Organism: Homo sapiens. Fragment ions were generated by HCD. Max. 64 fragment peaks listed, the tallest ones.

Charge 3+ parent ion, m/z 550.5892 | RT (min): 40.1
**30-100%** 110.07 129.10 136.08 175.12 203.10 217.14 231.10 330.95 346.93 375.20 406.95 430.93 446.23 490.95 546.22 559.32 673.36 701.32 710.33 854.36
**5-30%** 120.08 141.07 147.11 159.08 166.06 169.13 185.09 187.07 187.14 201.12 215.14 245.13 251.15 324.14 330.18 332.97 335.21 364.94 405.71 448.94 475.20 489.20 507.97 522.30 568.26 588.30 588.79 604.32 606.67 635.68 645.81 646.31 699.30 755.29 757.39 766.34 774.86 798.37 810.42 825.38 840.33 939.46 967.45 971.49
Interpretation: TEQ(deam)DHVEHNLAAER
ID confidence: confident
Modified residues: deamidation on Q3 | Calculated monoisotopic mass: 1648.7441 Da | Mass error: +1.0 ppm | Organism: Homo sapiens | Observed mass: 1648.746 Da | Order taken from the database: H5-V6, A12-E13
Explained peaks: 110.07 [imm. H] | 175.12 [y1] | 203.10 [a2] | 231.10 [b2] | 375.20 [y3] | 405.71 [y7^2] | 446.23 [y4] | 489.20 [b8^2] | 546.22 [b9^2] | 559.32 [y5] | 588.30 [y10^2] | 645.81 [y11^2] | 646.31 [y11^2+i] | 673.36 [y6] | 701.32 [y12-H2O^2] | 710.33 [y12^2] | 766.34 [y13-NH3^2] | 774.86 [y13^2] | 810.42 [y7] | 825.38 [p^2] | 840.33 [b7] | 939.46 [y8]